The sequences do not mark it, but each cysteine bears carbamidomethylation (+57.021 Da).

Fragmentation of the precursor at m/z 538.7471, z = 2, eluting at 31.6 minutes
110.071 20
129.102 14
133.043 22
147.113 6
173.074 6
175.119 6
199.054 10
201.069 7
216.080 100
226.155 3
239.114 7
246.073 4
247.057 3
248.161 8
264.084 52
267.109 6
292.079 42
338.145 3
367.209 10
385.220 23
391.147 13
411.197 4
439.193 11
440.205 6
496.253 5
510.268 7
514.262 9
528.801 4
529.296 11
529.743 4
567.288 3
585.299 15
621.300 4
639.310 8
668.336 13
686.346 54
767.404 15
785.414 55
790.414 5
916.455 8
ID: CMVTAEHTK [99%]
Molecular formula: C43H73N13O15S2 | Calculated monoisotopic mass: 1075.4791 Da | Share of listed intensity explained: 69% | Order taken from the database: none
Interpreted peaks:
y1	147.113
y2	248.161
y3	385.220
y4	514.262
y5	585.299
y6	686.346
y7	785.414
y8	916.455
b2	292.079
b3	391.147
y1-H2O	129.102
y3-H2O	367.209
y4-H2O	496.253
y5-H2O	567.288
y6-H2O	668.336
y7-H2O	767.404
a1	133.043
a2	264.084
precursor-H2O^2+	529.743
int HT	239.114
int EH	267.109
int AEH	338.145
int TAEH	439.193
Imm-H	110.071

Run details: Enzymatic digestion was performed using trypsin. Mass spectrometer: Orbitrap Exploris 480. Fragmentation method: HCD.